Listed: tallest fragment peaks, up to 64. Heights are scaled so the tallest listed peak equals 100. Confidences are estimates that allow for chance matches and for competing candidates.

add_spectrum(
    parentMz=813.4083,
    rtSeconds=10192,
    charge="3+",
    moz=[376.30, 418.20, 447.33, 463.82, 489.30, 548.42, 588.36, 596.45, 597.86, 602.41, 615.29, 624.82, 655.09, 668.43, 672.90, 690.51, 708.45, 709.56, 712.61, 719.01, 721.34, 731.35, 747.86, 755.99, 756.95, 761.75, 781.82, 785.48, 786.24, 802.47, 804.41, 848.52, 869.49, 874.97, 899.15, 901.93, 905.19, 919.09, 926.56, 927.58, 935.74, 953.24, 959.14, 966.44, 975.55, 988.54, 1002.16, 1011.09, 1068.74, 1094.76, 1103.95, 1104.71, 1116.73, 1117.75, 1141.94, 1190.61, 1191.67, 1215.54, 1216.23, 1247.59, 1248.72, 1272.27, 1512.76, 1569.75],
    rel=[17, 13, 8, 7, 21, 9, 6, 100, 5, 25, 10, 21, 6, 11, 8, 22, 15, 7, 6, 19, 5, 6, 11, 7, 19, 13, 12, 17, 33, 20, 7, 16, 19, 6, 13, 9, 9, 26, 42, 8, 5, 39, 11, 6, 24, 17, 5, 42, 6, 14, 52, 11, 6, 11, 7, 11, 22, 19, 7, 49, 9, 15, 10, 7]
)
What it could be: {"[+229.1629]-EGSGGNAWDSGPPAGPGILAWGR": "high, 99%"}
Modifications: a TMT 6/10/11-plex tag on the N-terminus | Formula: C105[13C]4H161N30[15N]O33 | Explained intensity: 61% | Bond coverage: 14 of 22 | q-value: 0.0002 | Protein match: Trinucleotide repeat-containing gene 6C protein (TNRC6C, Q9HCJ0) | Residues: 501-523 | Measured neutral mass: 2437.203 Da | Stretches of unproven order: E1-N6, P16-I18, G22-R23
Identified fragments:
m/z 418.20: y_3
m/z 489.30: y_4
m/z 602.41: y_5
m/z 869.49: y_8
m/z 926.56: y_9
m/z 463.82: y_9^2
m/z 1094.76: y_11
m/z 1191.67: y_12
m/z 596.45: y_12^2
m/z 668.43: y_14^2
m/z 731.35: b_6
m/z 802.47: b_7
m/z 988.54: b_8
m/z 1190.61: b_10
m/z 1247.59: b_11
m/z 672.90: b_12^2
m/z 721.34: b_13^2
m/z 1512.76: b_14
m/z 756.95: b_14^2
m/z 1569.75: b_15
m/z 919.09: b_18^2
m/z 975.55: b_19^2
m/z 1011.09: b_20^2
m/z 1103.95: b_21^2
m/z 615.29: b_11-18^2
m/z 712.61: b_13-18^2
m/z 747.86: b_14-18^2
m/z 966.44: b_19-18^2
m/z 1002.16: b_20-18^2
m/z 785.48: b_15^2 or b_7-17
m/z 927.58: y_9 M+1

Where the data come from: In terms of species, the sample is from Homo sapiens. Recorded for this sample: run type: fraction series; strain: Jurkat; material: cells; health: T-cell acute lymphoblastic leukemia cell line; time: 4 hours; tmt channels: vehicle (DMSO) x3, ALV1 1 µM, ALV2 1 µM; fraction: 24. Digestion was done with trypsin. MS instrument: Orbitrap Fusion Lumos | fragmentation: CID. Fragment m/z values are accurate only to about 0.5.